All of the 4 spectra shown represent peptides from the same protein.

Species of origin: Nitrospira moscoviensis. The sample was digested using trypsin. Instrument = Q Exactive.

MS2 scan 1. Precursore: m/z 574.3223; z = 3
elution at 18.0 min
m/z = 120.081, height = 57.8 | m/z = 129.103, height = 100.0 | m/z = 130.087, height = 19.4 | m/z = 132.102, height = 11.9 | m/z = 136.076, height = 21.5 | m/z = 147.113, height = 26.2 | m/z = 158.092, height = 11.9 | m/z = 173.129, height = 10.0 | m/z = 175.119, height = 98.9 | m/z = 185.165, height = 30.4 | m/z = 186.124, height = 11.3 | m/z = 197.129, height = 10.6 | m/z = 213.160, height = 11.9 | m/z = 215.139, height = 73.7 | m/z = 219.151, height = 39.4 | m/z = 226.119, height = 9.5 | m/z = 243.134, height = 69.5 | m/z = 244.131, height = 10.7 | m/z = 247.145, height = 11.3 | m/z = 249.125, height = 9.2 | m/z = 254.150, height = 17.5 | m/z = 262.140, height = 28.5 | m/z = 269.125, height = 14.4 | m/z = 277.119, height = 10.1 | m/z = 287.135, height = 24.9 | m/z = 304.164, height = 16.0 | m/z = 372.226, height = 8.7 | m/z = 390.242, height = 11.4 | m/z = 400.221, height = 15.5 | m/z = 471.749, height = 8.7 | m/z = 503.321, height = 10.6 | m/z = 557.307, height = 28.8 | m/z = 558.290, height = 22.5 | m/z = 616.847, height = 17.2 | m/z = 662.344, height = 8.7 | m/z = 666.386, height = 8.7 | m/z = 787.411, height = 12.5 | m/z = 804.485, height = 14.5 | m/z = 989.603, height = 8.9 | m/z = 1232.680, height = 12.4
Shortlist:
* IEFVGADGKTTVLKDK, probability 0.99
Peak identities: 147.113 [y1]; 262.140 [y2]; 503.321 [y4]; 804.485 [y7]; 989.603 [y9]; 1232.680 [y12]; 616.847 [y12++]; 666.386 [y13++]; 243.134 [b2]; 129.103 [y1-H2O]; 130.087 [y1-NH3]; 244.131 [y2-H2O]; 372.226 [y3-H2O]; 215.139 [a2]; 304.164 [int FVG]; 120.081 [imm F]

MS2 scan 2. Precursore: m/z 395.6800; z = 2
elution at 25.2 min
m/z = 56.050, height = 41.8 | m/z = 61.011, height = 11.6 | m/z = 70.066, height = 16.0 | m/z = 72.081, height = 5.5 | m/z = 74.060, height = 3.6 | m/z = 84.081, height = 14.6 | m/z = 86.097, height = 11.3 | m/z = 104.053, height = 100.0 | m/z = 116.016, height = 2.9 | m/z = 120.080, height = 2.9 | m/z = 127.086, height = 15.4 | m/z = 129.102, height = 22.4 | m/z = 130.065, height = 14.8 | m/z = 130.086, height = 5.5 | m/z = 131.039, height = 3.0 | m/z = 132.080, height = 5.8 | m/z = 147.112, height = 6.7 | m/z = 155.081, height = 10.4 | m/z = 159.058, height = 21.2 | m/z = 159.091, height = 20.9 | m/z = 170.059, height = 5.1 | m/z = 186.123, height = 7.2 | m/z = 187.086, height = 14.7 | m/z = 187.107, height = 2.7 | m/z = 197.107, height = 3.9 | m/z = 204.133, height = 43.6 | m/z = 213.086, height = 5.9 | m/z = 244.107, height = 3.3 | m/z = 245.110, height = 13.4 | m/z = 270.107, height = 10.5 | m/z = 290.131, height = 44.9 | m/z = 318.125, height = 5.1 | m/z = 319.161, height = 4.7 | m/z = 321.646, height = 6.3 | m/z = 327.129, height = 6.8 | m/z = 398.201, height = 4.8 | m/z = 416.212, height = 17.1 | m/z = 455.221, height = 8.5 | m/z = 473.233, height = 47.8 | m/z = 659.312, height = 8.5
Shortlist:
* MWGPDGK, probability 0.99
Peak identities: 147.112 [y1]; 204.133 [y2]; 319.161 [y3]; 416.212 [y4]; 473.233 [y5]; 659.312 [y6]; 318.125 [b2]; 129.102 [y1-H2O]; 130.086 [y1-NH3]; 186.123 [y2-H2O]; 187.107 [y2-NH3]; 398.201 [y4-H2O]; 455.221 [y5-H2O]; 321.646 [y6-NH3++]; 290.131 [a2]; 127.086 [int GP-CO]; 155.081 [int GP]; 213.086 [int PD]; 244.107 [int WG]; 270.107 [int GPD]; 327.129 [int GPDG]; 70.066 [imm P]; 84.081 [imm K-NH3]; 104.053 [imm M]; 159.091 [imm W]

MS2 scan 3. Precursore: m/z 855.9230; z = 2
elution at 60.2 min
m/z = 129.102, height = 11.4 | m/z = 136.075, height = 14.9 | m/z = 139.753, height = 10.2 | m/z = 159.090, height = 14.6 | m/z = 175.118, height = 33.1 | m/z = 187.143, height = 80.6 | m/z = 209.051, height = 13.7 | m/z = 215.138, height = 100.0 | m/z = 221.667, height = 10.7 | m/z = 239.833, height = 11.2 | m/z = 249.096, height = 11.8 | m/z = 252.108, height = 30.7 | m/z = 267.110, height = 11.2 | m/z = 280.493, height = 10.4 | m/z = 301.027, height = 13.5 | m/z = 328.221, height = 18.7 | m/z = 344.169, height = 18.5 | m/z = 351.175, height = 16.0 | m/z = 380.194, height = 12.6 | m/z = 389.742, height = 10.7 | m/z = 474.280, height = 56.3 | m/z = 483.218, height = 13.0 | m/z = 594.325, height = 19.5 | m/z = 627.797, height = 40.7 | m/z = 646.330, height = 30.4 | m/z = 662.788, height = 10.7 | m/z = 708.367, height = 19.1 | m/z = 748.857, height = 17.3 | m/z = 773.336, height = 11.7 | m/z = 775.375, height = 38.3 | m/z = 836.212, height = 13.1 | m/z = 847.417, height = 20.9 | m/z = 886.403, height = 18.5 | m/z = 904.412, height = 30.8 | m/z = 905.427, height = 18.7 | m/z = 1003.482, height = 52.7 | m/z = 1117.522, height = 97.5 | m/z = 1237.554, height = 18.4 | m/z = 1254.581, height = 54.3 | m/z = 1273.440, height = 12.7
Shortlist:
* TLLEHNVEEGDIWR, probability 0.99
Peak identities: 175.118 [y1]; 474.280 [y3]; 646.330 [y5]; 775.375 [y6]; 904.412 [y7]; 1003.482 [y8]; 1117.522 [y9]; 1254.581 [y10]; 627.797 [y10++]; 748.857 [y12++]; 215.138 [b2]; 328.221 [b3]; 594.325 [b5]; 708.367 [b6]; 1237.554 [b11]; 344.169 [y2-NH3]; 886.403 [y7-H2O]; 187.143 [a2]; 847.417 [precursor-NH3++]; 249.096 [int EH-H2O]; 252.108 [int HN]; 267.110 [int EH]; 351.175 [int HNV]; 380.194 [int LEH]; 159.090 [imm W]

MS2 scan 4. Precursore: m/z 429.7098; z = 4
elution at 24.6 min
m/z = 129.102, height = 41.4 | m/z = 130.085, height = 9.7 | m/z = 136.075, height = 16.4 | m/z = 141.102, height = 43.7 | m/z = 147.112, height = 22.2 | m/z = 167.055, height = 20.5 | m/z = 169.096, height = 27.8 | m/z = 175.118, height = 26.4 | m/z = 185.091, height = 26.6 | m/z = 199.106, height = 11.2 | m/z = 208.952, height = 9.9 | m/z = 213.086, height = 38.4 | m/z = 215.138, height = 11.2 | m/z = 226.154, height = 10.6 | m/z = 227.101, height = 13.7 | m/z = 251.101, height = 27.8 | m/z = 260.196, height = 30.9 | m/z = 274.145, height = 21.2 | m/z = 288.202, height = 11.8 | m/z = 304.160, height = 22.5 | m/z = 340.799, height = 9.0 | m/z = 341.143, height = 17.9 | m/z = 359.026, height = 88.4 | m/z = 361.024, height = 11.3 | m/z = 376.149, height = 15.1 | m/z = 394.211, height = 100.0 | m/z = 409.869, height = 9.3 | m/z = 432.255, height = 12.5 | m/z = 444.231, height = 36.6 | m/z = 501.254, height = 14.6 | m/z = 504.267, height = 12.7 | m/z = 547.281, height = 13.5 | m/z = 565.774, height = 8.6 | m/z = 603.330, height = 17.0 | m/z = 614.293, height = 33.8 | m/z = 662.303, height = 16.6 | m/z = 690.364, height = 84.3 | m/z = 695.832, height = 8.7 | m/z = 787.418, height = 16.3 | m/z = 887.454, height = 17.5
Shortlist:
* LPDYPENPKDDKER, probability 0.99
Peak identities: 175.118 [y1]; 304.160 [y2]; 432.255 [y3]; 547.281 [y4]; 274.145 [y4++]; 662.303 [y5]; 887.454 [y7]; 444.231 [y7++]; 501.254 [y8++]; 565.774 [y9++]; 614.293 [y10++]; 409.869 [y10+++]; 695.832 [y11++]; 341.143 [int PEN]; 376.149 [int PDY]; 136.075 [imm Y]

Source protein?
Isocitrate dehydrogenase [NADP] (idh, A0A0K2G8E9).

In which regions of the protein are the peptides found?
LPDYPENPKDDKER (108-121), IEFVGADGKTTVLKDK (199-214), MWGPDGK (364-370), TLLEHNVEEGDIWR (445-458).

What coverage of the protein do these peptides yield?
7%, that is 51 of 743 residues.